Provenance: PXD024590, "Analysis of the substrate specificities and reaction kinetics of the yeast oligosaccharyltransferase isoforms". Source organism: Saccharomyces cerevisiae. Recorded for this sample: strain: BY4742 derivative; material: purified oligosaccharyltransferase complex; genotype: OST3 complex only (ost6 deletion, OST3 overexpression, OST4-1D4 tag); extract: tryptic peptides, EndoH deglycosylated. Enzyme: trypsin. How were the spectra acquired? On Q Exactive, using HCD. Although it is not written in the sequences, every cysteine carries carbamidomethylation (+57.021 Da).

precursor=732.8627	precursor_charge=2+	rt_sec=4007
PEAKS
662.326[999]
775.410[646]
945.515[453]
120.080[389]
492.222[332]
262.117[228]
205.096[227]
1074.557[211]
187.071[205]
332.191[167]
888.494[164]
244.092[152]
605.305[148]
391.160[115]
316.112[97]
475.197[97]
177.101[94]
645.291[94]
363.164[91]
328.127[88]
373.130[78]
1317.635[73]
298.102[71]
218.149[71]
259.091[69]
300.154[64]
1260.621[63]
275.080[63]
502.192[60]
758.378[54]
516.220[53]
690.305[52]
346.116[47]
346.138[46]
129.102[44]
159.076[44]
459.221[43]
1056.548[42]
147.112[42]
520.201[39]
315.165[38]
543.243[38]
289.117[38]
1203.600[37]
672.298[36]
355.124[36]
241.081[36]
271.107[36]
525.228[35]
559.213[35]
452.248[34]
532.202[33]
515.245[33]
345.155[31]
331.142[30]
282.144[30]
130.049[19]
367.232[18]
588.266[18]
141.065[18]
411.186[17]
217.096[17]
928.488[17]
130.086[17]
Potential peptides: {"FGGEEGLLGLCNAK": "confident, 99%"}
Molecular formula: C63H101N17O21S | Calculated monoisotopic mass: 1463.7079 Da | Precursor mass error: +2.0 ppm | Bonds covered: 13 of 13 | Protein match: Putative aldehyde dehydrogenase-like protein YHR039C (MSC7, P38694) | Order not shown by the fragments: none
Matched peaks: 147.112 = y1, 218.149 = y2, 332.191 = y3, 492.222 = y4, 605.305 = y5, 662.326 = y6, 775.410 = y7, 888.494 = y8, 945.515 = y9, 1074.557 = y10, 1203.600 = y11, 1260.621 = y12, 1317.635 = y13, 205.096 = b2, 262.117 = b3, 391.160 = b4, 520.201 = b5, 690.305 = b7, 129.102 = y1-H2O, 130.086 = y1-NH3, 315.165 = y3-NH3, 475.197 = y4-NH3, 758.378 = y7-NH3, 928.488 = y9-NH3, 1056.548 = y10-H2O, 502.192 = b5-H2O, 559.213 = b6-H2O, 672.298 = b7-H2O, 177.101 = a2, 363.164 = a4, 159.076 = int. GE-CO, 187.071 = int. GE, 241.081 = int. EE-H2O, 244.092 = int. GGE, 259.091 = int. EE, 275.080 = int. CN, 282.144 = int. EGL-H2O, 298.102 = int. GEE-H2O, 300.154 = int. EGL, 316.112 = int. GEE, 331.142 = int. GLC, 346.116 = int. CNA, 120.080 = immonium F